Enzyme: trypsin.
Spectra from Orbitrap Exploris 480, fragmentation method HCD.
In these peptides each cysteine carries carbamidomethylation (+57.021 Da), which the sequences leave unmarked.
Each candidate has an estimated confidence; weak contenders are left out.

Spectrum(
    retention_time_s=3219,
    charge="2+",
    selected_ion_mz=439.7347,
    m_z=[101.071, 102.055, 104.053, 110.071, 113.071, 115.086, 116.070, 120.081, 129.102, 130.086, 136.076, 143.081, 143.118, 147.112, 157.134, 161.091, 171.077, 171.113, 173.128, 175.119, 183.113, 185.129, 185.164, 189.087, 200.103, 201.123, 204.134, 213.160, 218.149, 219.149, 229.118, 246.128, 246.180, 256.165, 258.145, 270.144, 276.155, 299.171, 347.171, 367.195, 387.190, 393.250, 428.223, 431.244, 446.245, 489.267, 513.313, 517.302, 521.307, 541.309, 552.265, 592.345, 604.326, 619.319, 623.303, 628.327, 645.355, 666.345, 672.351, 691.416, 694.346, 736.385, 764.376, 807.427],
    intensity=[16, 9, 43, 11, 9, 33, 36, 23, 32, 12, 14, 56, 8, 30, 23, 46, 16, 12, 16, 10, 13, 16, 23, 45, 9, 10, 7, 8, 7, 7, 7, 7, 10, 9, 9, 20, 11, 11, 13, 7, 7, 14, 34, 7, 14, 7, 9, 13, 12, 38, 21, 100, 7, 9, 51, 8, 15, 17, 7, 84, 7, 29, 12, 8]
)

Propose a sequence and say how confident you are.
  AAIAFEEK (confident, 99%)

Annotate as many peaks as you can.
143.081,b2
623.303,y5
115.086,a2
129.102,y1-H2O
147.112,y1
736.385,y6
120.081,imm F
552.265,y4
130.086,y1-NH3
276.155,y2
258.145,y2-H2O
256.165,b3
102.055,imm E
807.427,y7
387.190,y3-H2O
Likely also present: STVAQFVK (2+, m/z 440.25): b2 189.087, y2 246.180, y3 393.250, y4 521.307, y5 592.345, y6 691.416